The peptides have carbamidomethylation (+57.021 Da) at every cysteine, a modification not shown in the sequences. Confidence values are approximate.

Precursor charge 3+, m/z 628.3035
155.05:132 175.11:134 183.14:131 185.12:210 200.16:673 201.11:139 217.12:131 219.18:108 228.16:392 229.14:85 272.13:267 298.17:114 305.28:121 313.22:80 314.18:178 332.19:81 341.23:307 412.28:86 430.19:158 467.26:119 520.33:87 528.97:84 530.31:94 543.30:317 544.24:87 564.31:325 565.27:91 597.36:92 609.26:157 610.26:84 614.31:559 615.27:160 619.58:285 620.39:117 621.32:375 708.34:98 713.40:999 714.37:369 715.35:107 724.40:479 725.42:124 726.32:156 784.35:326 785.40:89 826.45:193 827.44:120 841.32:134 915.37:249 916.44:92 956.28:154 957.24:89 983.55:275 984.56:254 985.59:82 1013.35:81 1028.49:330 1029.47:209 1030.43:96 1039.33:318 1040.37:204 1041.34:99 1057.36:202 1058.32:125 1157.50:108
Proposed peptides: {"HSNSNSVDDTIVALNMR(+10)": 0.99}
Formula: C69[13C]6H125N21[15N]4O29S
Calculated mass: 1881.8878 Da
Mass error: +0.4 ppm
Bonds covered: 11 of 16
Protein: Nuclear pore complex protein Nup98-Nup96 (NUP98, P52948)
Neutral mass: 1881.889 Da
Labelled peaks: 185.12: y1+, 272.13: y4++, 298.17: y2-H2O+, 314.18: b6++, 412.28: b8-H2O++ or y3-H2O+, 430.19: y3+, 520.33: b10-H2O++, 543.30: y4+, 544.24: y4+ isotope, 609.26: b6-H2O+, 614.31: y5+, 615.27: y5+ isotope, 708.34: b7-H2O+, 713.40: y6+, 714.37: y6+ isotope, 726.32: b7+, 784.35: b15++, 826.45: y7+, 827.44: y7+ isotope, 841.32: b8+, 956.28: b9+, 957.24: b9+ isotope, 1057.36: b10+, 1058.32: b10+ isotope, 1157.50: y10+

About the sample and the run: Organism(s): Homo sapiens. The data come from Orbitrap Fusion. Fragment tolerance: 0.5 m/z.